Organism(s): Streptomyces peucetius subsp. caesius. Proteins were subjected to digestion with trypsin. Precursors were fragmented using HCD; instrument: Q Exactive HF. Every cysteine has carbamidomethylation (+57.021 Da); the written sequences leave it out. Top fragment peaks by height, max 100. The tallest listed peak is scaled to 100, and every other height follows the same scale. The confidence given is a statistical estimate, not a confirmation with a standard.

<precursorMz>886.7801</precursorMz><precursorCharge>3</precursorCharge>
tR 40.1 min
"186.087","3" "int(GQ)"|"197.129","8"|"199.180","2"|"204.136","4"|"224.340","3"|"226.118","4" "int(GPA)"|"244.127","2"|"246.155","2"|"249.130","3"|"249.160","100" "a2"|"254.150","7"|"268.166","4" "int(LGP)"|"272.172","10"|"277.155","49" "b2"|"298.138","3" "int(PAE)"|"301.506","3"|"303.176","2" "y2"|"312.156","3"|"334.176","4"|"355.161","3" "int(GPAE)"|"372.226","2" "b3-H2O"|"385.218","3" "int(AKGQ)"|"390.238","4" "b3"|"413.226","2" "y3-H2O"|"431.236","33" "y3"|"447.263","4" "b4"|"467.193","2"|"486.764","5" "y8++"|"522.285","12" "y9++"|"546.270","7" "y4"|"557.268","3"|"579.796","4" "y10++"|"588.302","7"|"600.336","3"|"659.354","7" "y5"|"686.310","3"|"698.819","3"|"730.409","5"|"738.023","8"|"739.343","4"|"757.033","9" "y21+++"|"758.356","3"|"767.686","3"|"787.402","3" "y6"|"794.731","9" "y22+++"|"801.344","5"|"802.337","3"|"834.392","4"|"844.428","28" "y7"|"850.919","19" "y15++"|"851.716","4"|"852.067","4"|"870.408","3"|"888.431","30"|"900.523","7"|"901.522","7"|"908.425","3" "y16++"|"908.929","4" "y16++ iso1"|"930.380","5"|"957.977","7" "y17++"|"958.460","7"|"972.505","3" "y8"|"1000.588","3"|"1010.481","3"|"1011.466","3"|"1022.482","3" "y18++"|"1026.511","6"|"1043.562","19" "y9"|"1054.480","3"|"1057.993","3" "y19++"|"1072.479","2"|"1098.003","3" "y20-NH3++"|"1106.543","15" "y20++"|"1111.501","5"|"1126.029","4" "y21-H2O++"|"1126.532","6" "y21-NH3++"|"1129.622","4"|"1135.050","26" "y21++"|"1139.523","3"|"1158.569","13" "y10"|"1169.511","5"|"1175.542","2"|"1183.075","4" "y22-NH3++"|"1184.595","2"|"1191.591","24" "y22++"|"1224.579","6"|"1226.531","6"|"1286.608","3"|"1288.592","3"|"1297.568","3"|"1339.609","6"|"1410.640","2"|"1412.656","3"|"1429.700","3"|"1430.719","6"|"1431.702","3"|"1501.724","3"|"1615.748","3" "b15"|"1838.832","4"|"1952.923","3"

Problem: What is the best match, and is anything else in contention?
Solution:
1) YILGPAEVDGRDVDDAKGQLDQQR	near certain